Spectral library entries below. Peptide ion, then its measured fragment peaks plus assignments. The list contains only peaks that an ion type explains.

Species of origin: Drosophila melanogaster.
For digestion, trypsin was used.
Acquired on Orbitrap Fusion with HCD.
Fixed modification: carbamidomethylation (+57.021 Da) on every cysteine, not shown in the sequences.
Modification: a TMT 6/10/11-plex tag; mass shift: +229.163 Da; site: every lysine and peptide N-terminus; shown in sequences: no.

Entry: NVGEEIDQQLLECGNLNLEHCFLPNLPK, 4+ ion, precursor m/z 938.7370
    110.071, 15 [H immonium]
    120.081, 12 [F immonium]
    133.043, 7 [C(cam) immonium]
    212.103, 25 [PN internal]
    229.118, 5 [ID internal]
    230.170, 24 [tag ion]
    237.168, 5 [y2(2+)]
    244.092, 15 [DQ internal]
    257.124, 6 [QQ internal]
    298.097, 5 [HC internal]
    325.187, 6 [LPN internal]
    332.102, 5 [CGN internal]
    344.213, 11 [b1]
    372.151, 4 [DQQ internal]
    376.275, 16 [y1]
    399.257, 5 [y5(2+)]
    415.286, 5 [a2]
    443.282, 15 [b2]
    473.328, 100 [y2]
    500.303, 7 [b3]
    586.412, 8 [y3]
    629.346, 26 [b4]
    700.456, 6 [y4]
    730.394, 7 [a5]
    758.387, 64 [b5]
    797.508, 60 [y5]
    853.461, 5 [b6-18]
    871.472, 33 [b6]
    910.593, 8 [y6]
    986.500, 36 [b7]
    1114.556, 12 [b8]
    1217.692, 4 [y8]
    1242.615, 8 [b9]
    1355.704, 4 [b10]
    1356.707, 5 [b10 isotope]
Assignment confidence: secure

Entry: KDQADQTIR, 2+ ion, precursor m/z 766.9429
    112.087, 4 [R-17 immonium]
    158.092, 7 [y1-17]
    175.119, 53 [y1]
    230.170, 37 [tag ion]
    271.176, 10 [y2-17]
    288.203, 7 [y2]
    389.249, 5 [y3]
    451.277, 4 [b4(2+)]
    499.297, 10 [y4-18]
    500.281, 9 [y4-17]
    508.792, 48 [b5(2+)]
    517.308, 100 [y4]
    559.433, 7 [a1]
    572.821, 28 [b6(2+)]
    587.426, 9 [b1]
    614.339, 19 [b7-18(2+)]
    623.344, 26 [b7(2+)]
    632.336, 7 [y5]
    679.886, 6 [b8(2+)]
    702.454, 38 [b2]
    703.372, 6 [y6]
    757.938, 14 [precursor-18(2+)]
    758.431, 32 [precursor-17(2+)]
    802.517, 4 [a3]
    813.422, 5 [y7-18]
    814.407, 7 [y7-17]
    830.515, 7 [b3]
    831.430, 55 [y7]
    901.549, 9 [b4]
    946.456, 14 [y8]
    1016.577, 55 [b5]
    1144.635, 7 [b6]
    1217.681, 6 [a7]
    1227.674, 4 [b7-18]
    1245.683, 11 [b7]
Assignment confidence: secure

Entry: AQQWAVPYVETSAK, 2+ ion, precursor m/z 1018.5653
    136.075, 2 [Y immonium]
    159.091, 3 [W immonium]
    230.170, 47 [tag ion]
    233.128, 6 [PY-28 internal]
    257.124, 3 [QQ internal]
    258.123, 2 [WA internal]
    261.123, 9 [PY internal]
    273.211, 8 [a1]
    301.206, 20 [b1]
    360.191, 6 [VPY internal]
    376.275, 21 [y1]
    386.182, 2 [QWA internal]
    401.271, 6 [a2]
    429.265, 28 [b2]
    447.312, 13 [y2]
    489.234, 6 [PYVE internal]
    529.329, 16 [a3]
    534.344, 19 [y3]
    557.324, 45 [b3]
    590.282, 2 [PYVET internal]
    635.392, 23 [y4]
    715.408, 23 [a4]
    726.376, 2 [b4-17]
    743.403, 49 [b4]
    746.424, 3 [y5-18]
    764.434, 16 [y5]
    786.445, 14 [a5]
    797.413, 5 [b5-17]
    814.440, 100 [b5]
    863.502, 11 [y6]
    885.514, 14 [a6]
    896.482, 4 [b6-17]
    913.508, 61 [b6]
    1010.047, 3 [precursor-17(2+)]
    1026.567, 6 [y7]
    1105.608, 8 [y8-18]
    1123.618, 96 [y8]
    1173.622, 5 [b8]
    1222.686, 13 [y9]
    1272.691, 2 [b9]
    1293.722, 10 [y10]
    1401.732, 2 [b10]
    1479.804, 6 [y11]
Assignment confidence: secure